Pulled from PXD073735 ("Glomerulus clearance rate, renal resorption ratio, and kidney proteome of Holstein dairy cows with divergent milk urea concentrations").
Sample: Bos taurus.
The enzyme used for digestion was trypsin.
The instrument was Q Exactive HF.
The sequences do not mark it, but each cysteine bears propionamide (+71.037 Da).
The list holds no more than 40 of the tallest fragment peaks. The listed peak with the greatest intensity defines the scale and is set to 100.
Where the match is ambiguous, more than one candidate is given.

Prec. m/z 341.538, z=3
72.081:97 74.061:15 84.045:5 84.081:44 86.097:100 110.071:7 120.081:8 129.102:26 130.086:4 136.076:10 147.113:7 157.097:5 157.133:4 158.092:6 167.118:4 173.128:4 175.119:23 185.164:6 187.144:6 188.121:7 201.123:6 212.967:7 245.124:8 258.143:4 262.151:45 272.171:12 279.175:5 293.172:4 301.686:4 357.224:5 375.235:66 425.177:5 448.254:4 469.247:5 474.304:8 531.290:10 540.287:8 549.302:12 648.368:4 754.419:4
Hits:
- KVYGTVLSR (99%)
PTMs: none; Elemental formula: C46H79N13O13; Calculated monoisotopic mass: 1021.5920 Da; Bond coverage: 5 of 8; From protein: Alpha-aminoadipic semialdehyde synthase, mitochondrial (AASS, A8E657); Organism: Bos taurus; Precursor neutral mass: 1021.592 Da; Order not shown by the fragments: K1-G4
What each peak is: 72.081 immonium V, 74.061 immonium T, 84.081 immonium K-NH3, 86.097 immonium L/I, 136.076 immonium Y, 158.092 y(1)-NH3, 173.128 int(TV-CO), 175.119 y(1), 188.121 y(3)++, 201.123 int(TV), 245.124 y(2)-NH3, 258.143 int(GTV), 262.151 y(2), 279.175 y(5)-H2O++, 357.224 y(3)-H2O, 375.235 y(3), 448.254 b(4), 474.304 y(4), 531.290 b(5)-H2O, 549.302 b(5), 648.368 b(6)